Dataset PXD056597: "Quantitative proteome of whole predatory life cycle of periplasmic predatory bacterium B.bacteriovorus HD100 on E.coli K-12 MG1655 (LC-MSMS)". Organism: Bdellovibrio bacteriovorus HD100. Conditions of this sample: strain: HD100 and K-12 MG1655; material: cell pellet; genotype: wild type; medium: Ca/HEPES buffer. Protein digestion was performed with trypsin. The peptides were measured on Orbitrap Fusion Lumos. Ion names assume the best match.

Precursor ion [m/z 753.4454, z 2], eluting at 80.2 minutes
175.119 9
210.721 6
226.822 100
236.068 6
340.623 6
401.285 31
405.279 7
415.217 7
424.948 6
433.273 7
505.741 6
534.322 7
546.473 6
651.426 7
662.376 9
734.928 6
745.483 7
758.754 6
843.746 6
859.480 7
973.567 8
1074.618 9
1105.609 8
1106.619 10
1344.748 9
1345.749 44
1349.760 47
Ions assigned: 175.119 is y1, 401.285 is y3, 859.480 is y7, 433.273 is b1, 534.322 is b2, 1105.609 is b7, 973.567 is b6-NH3, 405.279 is a1, 1106.619 is b7 isotope
Call: [TMTpro]-QTLETLDLLR (prob. 98%)
PTMs: a TMTpro tag on the N-terminus | Intensity explained: 24% | Bond coverage: 5 of 9